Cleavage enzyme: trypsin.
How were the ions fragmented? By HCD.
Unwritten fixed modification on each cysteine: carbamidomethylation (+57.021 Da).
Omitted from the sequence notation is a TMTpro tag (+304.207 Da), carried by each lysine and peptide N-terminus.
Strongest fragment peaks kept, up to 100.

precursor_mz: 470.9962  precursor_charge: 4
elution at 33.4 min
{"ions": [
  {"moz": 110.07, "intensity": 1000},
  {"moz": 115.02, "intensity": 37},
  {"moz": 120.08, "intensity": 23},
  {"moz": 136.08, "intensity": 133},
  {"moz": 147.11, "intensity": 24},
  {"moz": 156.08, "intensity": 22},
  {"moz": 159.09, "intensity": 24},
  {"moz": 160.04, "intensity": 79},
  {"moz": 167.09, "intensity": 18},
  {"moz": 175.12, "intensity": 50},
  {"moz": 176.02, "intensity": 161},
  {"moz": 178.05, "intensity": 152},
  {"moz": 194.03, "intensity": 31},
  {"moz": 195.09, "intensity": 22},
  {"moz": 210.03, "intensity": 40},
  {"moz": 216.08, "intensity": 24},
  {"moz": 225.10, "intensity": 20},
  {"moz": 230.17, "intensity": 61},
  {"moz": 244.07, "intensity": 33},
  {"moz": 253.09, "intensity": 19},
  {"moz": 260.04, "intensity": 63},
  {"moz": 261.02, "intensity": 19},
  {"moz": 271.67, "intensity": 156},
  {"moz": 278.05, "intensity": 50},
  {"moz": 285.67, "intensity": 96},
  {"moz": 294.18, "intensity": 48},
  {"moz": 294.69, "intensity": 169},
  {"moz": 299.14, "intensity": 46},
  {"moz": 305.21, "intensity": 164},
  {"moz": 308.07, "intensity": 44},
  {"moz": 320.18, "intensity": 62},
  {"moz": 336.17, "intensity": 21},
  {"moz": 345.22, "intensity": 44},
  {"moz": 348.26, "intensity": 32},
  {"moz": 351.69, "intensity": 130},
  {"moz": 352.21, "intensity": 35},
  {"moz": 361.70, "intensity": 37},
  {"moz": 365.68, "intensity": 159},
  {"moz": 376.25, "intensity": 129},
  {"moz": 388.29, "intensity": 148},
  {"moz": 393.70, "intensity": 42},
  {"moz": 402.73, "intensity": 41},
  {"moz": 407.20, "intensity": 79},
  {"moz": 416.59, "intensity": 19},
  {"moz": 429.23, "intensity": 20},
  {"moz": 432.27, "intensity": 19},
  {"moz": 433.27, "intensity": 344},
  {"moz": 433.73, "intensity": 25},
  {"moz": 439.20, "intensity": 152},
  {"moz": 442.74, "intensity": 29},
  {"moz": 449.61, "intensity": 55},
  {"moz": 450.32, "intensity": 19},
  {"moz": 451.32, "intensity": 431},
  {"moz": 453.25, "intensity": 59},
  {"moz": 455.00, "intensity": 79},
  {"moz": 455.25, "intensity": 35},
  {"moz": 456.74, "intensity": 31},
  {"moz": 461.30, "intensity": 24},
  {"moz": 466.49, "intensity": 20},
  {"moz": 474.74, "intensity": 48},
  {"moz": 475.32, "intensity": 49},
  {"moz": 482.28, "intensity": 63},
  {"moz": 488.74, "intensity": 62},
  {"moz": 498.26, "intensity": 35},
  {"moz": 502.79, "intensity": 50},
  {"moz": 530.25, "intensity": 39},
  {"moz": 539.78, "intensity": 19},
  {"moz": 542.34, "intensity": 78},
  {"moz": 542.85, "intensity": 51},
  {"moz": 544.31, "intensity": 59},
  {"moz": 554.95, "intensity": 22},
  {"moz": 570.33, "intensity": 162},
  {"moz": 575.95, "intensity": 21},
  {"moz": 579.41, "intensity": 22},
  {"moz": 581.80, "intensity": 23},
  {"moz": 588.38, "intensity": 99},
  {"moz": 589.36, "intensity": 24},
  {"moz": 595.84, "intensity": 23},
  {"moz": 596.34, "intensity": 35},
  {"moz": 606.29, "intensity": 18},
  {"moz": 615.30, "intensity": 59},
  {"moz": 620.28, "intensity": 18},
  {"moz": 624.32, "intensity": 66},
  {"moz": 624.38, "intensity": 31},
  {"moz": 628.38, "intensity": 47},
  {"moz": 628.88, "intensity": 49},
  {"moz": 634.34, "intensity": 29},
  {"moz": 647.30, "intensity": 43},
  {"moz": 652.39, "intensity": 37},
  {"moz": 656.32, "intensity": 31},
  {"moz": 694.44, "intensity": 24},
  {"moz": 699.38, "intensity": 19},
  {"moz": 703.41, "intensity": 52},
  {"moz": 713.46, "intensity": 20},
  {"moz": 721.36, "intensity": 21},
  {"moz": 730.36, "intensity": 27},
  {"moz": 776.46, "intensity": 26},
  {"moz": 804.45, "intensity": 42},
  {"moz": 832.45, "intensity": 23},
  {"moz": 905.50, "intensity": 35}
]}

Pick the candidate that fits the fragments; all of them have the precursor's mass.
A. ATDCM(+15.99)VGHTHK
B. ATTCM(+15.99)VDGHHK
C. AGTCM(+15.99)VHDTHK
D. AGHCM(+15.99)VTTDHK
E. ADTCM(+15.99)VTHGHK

D
Ion matches (b and y): 5 for A, 5 for B, 8 for C, 20 for D and 5 for E.

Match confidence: 99%
Identified fragments: 451.32: y1, 588.38: y2, 294.69: y2++, 703.41: y3, 352.21: y3++, 804.45: y4, 402.73: y4++, 905.50: y5, 453.25: y5++, 502.79: y6++, 656.32: y8++, 376.25: b1, 433.27: b2, 570.33: b3, 285.67: b3++, 730.36: b4, 365.68: b4++, 439.20: b5++, 488.74: b6++, 647.30: b9++, 624.32: y8-CH4SO++, 530.25: b7-H2O++, 348.26: a1, 542.34: a3, 455.00: precursor-CH4SO++++, 466.49: precursor-H2O++++, 167.09: internal GH-CO, 195.09: internal GH, 225.10: internal DH-CO, 253.09: internal DH, 308.07: internal CM(+15.99), 110.07: immonium H, 305.21: whole tag, 455.25: precursor-CH4SO++++ isotope